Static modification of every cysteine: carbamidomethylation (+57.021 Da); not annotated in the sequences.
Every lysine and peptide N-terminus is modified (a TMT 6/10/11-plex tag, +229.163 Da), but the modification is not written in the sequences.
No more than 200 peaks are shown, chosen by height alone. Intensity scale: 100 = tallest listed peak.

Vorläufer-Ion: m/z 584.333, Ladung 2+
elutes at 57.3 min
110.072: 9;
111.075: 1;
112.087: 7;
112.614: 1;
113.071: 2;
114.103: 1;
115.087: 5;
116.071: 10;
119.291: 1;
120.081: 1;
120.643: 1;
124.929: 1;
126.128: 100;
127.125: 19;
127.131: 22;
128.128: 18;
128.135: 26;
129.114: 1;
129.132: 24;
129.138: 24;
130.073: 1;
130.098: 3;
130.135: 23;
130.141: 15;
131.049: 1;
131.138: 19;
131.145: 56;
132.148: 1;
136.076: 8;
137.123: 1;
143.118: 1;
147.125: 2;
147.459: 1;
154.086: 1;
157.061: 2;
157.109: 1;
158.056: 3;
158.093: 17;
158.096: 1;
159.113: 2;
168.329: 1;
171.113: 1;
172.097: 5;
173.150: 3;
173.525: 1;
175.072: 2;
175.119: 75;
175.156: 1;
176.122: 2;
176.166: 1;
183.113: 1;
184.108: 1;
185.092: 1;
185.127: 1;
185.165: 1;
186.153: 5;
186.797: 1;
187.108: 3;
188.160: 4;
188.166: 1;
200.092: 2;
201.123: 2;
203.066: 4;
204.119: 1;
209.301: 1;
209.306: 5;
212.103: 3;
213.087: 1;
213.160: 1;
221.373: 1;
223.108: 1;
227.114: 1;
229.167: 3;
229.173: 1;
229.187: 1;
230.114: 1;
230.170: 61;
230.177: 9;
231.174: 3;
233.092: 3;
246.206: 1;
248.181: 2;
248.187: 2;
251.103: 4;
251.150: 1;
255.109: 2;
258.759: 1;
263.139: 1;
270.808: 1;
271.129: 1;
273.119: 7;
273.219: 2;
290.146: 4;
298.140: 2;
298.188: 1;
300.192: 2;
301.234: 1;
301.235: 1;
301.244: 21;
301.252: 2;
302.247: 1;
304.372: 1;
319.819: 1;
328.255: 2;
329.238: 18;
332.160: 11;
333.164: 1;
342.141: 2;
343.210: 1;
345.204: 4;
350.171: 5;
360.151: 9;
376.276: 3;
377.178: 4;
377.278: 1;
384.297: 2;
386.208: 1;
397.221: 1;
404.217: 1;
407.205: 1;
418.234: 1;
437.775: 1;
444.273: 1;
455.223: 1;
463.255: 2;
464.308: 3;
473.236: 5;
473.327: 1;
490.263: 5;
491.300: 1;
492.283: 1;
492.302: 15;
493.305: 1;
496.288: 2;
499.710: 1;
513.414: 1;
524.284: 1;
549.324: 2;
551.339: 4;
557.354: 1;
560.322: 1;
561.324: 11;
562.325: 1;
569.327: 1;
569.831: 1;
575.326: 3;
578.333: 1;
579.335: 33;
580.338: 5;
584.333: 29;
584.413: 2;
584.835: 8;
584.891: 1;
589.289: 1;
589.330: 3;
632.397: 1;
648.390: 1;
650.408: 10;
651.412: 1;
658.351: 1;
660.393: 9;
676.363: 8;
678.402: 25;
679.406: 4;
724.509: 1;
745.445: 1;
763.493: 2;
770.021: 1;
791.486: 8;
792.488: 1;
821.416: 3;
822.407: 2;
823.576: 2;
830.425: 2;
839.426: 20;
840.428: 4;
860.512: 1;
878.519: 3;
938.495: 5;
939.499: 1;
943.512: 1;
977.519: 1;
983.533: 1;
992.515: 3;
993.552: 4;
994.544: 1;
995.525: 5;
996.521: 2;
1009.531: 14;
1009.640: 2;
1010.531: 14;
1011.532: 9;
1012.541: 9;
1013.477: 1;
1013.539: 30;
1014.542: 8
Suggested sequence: VYSVLSDR [0.99]
Formula: C49[13C]4H87N12[15N]O16; Backbone bonds with an ion: 7 of 7; Protein: DnaJ homolog subfamily C member 9 (DNAJC9, Q8WXX5); Protein positions: 65-72; Precursor neutral mass: 1166.651 Da
What each peak is: 126.128 = reporter ion | 175.119 = y1 | 230.170 = whole tag | 131.145 = reporter ion | 579.335 = b3 | 584.333 = p^2+ | 128.135 = reporter ion | 678.402 = b4 | 129.132 = reporter ion | 129.138 = reporter ion | 130.135 = reporter ion | 127.131 = reporter ion | 301.244 = a1 | 839.426 = y7 | 131.138 = reporter ion | 127.125 = reporter ion | 329.238 = b1 | 128.128 = reporter ion | 158.093 = y1-NH3 | 492.302 = b2 | 130.141 = reporter ion | 561.324 = b3-H2O | 332.160 = internal-YSV-H2O | 650.408 = a4 | 360.151 = y3-NH3 | 660.393 = b4-H2O | 676.363 = y6 | 584.835 = p^2+ iso1 | 136.076 = immonium Y | 791.486 = b5 | 112.087 = immonium R-NH3 | 273.119 = y2-NH3 | 473.236 = y4-NH3 | 350.171 = internal-YSV | 580.338 = b3 iso1 | 490.263 = y4 | 203.066 = internal-SD | 551.339 = a3 | 290.146 = y2 | 993.552 = b7 | 679.406 = b4 iso1 | 251.103 = internal-YS | 840.428 = y7 iso1 | 377.178 = y3 | 575.326 = p-H2O^2+ | 231.174 = whole tag iso1 | 589.330 = y5 | 464.308 = a2 | 878.519 = b6 | 233.092 = internal-YS-H2O | 821.416 = y7-H2O | 187.108 = internal-SV | 176.122 = y1 iso1 | 463.255 = internal-YSVL | 300.192 = internal-SVL | 159.113 = internal-SV-CO | 175.072 = internal-SD-CO | 201.123 = internal-LS | 763.493 = a5 | 822.407 = y7-NH3 | 860.512 = b6-H2O | 493.305 = b2 iso1 | 157.109 = y1-H2O | 132.148 = reporter ion iso1 | 223.108 = internal-YS-CO | 658.351 = y6-H2O | 651.412 = a4 iso1 | 302.247 = a1 iso1 | 129.114 = immonium R | 185.165 = internal-VL-CO | 213.160 = internal-VL | 562.325 = b3-H2O iso1 | 183.113 = internal-LS-H2O | 792.488 = b5 iso1 | 333.164 = internal-YSV-H2O iso1

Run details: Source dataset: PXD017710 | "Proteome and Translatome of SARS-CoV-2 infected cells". Biological source: Homo sapiens. Sample details: run type: fraction series; material: cells; fraction: 4. Peptides were produced with trypsin as the protease. Note that the data were acquired on Q Exactive HF with HCD fragmentation.